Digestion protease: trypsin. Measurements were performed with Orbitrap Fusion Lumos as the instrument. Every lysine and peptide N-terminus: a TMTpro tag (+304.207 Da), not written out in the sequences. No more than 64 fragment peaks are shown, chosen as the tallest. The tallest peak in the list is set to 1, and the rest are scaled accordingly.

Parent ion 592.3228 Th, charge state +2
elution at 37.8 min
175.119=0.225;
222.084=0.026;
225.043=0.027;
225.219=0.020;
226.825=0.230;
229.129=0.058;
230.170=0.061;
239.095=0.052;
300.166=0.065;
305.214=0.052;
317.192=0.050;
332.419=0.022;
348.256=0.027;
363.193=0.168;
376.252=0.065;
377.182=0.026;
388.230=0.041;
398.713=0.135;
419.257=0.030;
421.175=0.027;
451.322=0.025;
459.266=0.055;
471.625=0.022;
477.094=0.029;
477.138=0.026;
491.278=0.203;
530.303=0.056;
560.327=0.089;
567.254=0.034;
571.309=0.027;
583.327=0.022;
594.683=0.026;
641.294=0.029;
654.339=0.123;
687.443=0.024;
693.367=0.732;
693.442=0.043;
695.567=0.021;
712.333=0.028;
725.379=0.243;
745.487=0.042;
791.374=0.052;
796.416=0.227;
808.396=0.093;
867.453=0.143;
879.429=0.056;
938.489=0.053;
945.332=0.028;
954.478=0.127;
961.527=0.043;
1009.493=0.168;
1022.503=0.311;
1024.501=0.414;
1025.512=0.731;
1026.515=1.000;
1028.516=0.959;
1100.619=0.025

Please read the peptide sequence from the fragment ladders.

The precursor sits at m/z 592.3228 with charge 2+, so the neutral mass is 1182.631 Da.

The y ions, taken from the C-terminus, build up from water plus a proton (19.018):
y1 175.119: +156.101 = R
y3 317.192: +142.073 = maybe A + A
y4 388.230: +71.038 = A
y5 459.266: +71.036 = A
y6 530.303: +71.037 = A
y7 693.367: +163.064 = Y
y8 808.396: +115.029 = D
From the last y ion up to MH+: 375.24 = A with the terminal +304.21

b ions read from the N-terminal end; the starting point is a proton (1.007):
b1 376.252: +375.245 = A with the terminal +304.21
b2 491.278: +115.026 = D
b3 654.339: +163.061 = Y
b4 725.379: +71.040 = A
b5 796.416: +71.037 = A
b6 867.453: +71.037 = A
b7 938.489: +71.036 = A
End of the b ladder to MH+ - H2O: 227.14 = a gap (could be A + R, or L/I + N, or Q + V, in either order)

Joining the ladders at b 938.489 and y 175.119: 71.04 = A

The match is ADYAAAAAR (calculated mass 1182.632 Da).

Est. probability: 0.99
Peak labels:
y1	175.119
y3	317.192
y4	388.230
y5	459.266
y6	530.303
y7	693.367
y8	808.396
b1	376.252
b2	491.278
b3	654.339
b4	725.379
b5	796.416
b6	867.453
b7	938.489
y2-NH3	229.129
y3-NH3	300.166
y8-NH3	791.374
a1	348.256
YAAA internal	377.182
DYAA internal	421.175
cleaved tag	305.214